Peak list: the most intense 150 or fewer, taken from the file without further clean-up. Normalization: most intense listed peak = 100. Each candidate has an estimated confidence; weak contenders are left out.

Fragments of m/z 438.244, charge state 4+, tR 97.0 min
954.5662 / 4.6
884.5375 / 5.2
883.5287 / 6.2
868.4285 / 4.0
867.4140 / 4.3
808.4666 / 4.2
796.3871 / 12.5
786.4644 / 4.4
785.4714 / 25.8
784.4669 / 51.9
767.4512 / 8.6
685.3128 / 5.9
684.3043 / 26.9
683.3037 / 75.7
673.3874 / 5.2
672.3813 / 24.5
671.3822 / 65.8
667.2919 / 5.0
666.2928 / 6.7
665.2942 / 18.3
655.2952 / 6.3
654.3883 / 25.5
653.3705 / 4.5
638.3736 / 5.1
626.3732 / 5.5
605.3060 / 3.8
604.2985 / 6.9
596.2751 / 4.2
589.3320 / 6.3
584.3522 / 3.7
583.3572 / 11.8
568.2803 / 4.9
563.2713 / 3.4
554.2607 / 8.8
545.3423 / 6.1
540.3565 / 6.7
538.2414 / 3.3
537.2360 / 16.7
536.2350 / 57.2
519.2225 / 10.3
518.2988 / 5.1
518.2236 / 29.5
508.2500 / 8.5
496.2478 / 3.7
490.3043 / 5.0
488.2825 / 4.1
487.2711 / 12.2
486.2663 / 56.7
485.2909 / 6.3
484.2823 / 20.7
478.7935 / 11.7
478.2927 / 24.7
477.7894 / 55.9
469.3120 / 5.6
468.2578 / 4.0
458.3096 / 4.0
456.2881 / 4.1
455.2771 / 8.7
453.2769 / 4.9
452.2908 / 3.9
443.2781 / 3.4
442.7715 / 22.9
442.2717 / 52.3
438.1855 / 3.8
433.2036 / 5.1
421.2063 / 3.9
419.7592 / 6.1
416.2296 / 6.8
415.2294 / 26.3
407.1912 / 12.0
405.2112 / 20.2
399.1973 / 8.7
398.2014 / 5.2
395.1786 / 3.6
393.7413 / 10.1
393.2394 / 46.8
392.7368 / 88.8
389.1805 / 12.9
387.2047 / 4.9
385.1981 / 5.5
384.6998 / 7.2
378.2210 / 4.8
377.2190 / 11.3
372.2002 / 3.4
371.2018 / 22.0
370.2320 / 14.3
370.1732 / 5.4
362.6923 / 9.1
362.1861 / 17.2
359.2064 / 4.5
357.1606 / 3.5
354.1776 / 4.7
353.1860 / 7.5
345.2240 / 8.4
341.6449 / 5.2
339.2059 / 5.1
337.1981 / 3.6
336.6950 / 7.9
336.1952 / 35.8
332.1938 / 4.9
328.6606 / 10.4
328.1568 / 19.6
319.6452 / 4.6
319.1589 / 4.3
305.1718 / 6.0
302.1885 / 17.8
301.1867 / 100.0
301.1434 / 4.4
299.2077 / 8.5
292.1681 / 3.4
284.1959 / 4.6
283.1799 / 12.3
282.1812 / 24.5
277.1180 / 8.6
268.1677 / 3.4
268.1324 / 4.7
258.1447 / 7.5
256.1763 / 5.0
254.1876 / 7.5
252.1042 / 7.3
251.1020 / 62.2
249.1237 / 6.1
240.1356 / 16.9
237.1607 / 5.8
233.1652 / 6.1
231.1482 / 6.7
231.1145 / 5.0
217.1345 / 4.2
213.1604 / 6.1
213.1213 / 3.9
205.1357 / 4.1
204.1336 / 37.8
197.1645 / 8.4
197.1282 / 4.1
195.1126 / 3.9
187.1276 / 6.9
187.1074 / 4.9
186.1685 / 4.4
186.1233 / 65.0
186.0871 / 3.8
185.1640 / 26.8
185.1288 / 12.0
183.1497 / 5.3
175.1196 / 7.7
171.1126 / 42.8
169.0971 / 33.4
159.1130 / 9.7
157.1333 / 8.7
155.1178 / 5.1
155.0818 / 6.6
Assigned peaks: 204.1336: y2, 301.1867: y3, 415.2294: y4, 486.2663: y5, 671.3822: y6, 336.1952: y6^2, 784.4669: y7, 392.7368: y7^2, 883.5287: y8, 442.2717: y8^2, 954.5662: y9, 477.7894: y9^2, 336.6950: y12^4, 407.1912: b3, 536.2350: b4, 683.3037: b5, 796.3871: b6, 186.1233: y2-H2O, 187.1074: y2-NH3, 398.2014: y4-NH3, 389.1805: b3-H2O, 518.2236: b4-H2O, 665.2942: b5-H2O, 251.1020: a2, 155.0818: int. PG, 157.1333: int. LA-CO, 171.1126: int. AV, 185.1288: int. LA, 185.1640: int. VL-CO, 186.0871: int. AN, 213.1604: int. VL, 240.1356: int. KE-H2O, 249.1237: int. EF-CO, 258.1447: int. KE, 277.1180: int. EF, 284.1959: int. LAV, 299.2077: int. LK(cam), 332.1938: int. FLA, 371.2018: int. K(cam)AN, 387.2047: int. KEF-H2O, 405.2112: int. KEF, 421.2063: int. YKE, 468.2578: int. K(cam)ANP, 469.3120: int. AVLK(cam), 518.2988: int. KEFL, 186.1685: int. VL-CO+i, 187.1276: y2-H2O+i, 205.1357: y2+i, 252.1042: a2+i, 302.1885: y3+i, 393.2394: y7^2+i, 393.7413: y7^2+2i, 416.2296: y4+i, 442.7715: y8^2+i, 478.2927: y9^2+i, 478.7935: y9^2+2i, 487.2711: y5+i, 519.2225: b4-H2O+i, 537.2360: b4+i, 538.2414: b4+2i, 666.2928: b5-H2O+i, 667.2919: b5-H2O+2i, 672.3813: y6+i, 673.3874: y6+2i, 684.3043: b5+i, 685.3128: b5+2i, 785.4714: y7+i, 884.5375: y8+i
Peptide call: DYKEFLAVLK(cam)ANPGK - fairly confident, 90%
PTMs: carbamidomethylation on K10
Formula: C81H128N20O23
Protein match: Extra-cytoplasmic Solute Receptor protein (bug, Q1LR19)
Protein positions: 140-154
Measured neutral mass: 1748.947 Da

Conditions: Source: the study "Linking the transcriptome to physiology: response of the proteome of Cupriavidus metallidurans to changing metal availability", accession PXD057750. Sample origin: Cupriavidus metallidurans CH34. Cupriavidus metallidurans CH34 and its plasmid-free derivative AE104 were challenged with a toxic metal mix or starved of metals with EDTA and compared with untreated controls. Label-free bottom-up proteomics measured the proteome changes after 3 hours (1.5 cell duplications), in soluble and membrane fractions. Sample details: medium: Tris-buffered mineral salt medium with sodium gluconate. Protease used: trypsin. Note that the data were acquired on Orbitrap Exploris 480 with HCD fragmentation.